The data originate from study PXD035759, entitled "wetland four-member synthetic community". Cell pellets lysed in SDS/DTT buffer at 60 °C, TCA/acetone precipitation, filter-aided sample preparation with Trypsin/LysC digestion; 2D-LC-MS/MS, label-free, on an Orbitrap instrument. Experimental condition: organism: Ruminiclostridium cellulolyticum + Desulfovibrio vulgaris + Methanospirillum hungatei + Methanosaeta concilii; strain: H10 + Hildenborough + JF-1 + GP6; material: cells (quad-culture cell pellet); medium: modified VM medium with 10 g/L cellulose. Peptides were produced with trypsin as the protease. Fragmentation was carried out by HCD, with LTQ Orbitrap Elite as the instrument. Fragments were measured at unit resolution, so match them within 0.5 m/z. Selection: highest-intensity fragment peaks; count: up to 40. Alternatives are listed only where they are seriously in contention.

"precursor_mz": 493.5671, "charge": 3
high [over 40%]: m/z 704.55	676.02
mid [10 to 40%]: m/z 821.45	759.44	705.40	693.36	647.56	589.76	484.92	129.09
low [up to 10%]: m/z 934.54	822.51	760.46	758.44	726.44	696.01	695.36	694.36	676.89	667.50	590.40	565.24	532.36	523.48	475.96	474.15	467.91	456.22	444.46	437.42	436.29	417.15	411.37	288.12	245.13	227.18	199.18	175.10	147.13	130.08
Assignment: AGGDDEIKQENFR
How sure: very strong, 99%
Alternative assignments: none
Modified residues: none
Chemical formula: C61H95N19O24
Monoisotopic mass: 1477.6797 Da
Intensity explained: 65%
Backbone bonds with an ion: 11 of 12
Neutral mass: 1477.679 Da
Order not shown by the fragments: N11-F12
Annotation: 175.10 [y1]; 436.29 [y3]; 565.24 [y4]; 693.36 [y5]; 821.45 [y6]; 411.37 [y6^2+]; 934.54 [y7]; 467.91 [y7^2+]; 532.36 [y8^2+]; 589.76 [y9^2+]; 647.56 [y10^2+]; 676.02 [y11^2+]; 704.55 [y12^2+]; 129.09 [b2]; 523.48 [y8-H2O^2+]; 694.36 [y5 iso1]; 822.51 [y6 iso1]